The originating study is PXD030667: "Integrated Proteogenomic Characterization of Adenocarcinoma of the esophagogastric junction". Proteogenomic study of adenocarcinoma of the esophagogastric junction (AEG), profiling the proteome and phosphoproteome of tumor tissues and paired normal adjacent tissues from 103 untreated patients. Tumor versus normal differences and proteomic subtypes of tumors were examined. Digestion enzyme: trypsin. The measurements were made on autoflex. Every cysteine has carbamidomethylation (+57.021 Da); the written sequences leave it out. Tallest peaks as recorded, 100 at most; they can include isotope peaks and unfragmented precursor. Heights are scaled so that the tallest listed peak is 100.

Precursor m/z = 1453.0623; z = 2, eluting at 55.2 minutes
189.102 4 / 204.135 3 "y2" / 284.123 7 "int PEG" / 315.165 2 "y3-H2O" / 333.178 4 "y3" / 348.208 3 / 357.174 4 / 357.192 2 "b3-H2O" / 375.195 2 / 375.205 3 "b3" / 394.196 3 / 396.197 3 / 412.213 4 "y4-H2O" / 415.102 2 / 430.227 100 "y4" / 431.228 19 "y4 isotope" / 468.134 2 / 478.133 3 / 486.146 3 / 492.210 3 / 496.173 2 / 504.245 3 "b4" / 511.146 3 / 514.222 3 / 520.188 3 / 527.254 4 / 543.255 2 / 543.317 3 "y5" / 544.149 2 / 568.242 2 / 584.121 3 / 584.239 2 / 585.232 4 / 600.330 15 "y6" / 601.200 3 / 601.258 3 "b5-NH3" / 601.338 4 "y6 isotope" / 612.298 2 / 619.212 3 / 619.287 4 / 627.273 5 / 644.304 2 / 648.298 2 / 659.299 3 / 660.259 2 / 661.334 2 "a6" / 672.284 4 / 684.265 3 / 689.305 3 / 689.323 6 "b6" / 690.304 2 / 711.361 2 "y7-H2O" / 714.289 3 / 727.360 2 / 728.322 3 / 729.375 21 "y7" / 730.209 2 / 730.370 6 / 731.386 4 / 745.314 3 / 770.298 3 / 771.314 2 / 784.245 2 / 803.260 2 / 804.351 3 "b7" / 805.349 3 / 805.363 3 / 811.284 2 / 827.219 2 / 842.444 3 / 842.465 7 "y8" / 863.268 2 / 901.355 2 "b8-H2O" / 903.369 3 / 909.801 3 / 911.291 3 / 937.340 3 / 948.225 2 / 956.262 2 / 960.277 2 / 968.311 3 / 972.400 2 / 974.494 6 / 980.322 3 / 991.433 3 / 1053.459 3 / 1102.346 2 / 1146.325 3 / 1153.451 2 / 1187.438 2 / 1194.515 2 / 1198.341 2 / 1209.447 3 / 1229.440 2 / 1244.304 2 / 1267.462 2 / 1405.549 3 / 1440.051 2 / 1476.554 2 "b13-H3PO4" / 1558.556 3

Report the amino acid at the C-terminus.
That is lysine (K).

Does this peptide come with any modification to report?
Yes, this peptide has phosphorylation on S9.

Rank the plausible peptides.
NFLENADDS[+79.9663]DEDEENDMIEGIPEGK, confident

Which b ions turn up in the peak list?
b3, b4, b6 and b7.